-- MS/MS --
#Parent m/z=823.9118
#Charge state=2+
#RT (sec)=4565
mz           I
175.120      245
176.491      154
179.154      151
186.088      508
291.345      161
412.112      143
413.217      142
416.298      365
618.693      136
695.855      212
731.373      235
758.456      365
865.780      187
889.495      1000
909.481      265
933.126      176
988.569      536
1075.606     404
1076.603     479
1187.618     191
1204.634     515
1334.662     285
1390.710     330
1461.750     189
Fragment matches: 175.120: y1; 416.298: y3; 758.456: y6; 889.495: y7; 988.569: y8; 1075.606: y9; 1204.634: y10; 1390.710: y12; 695.855: y12++; 1461.750: y13; 731.373: y13++; 186.088: b2; 1187.618: y10-NH3; 1076.603: y9 iso1
Sequences that fit:
  ANAGEESVMNLDKLR: high
Mods: none | Theoretical neutral mass: 1645.8094 Da | Mass error: -0.2 ppm | Intensity explained: 76% | Taxon: Mus musculus | Order not shown by the fragments: A1-N2, G4-E5, N10-D12, K13-L14

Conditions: The sample is from Mus musculus. For digestion, trypsin was used. Acquisition details: instrument Orbitrap Exploris 480, fragmentation HCD.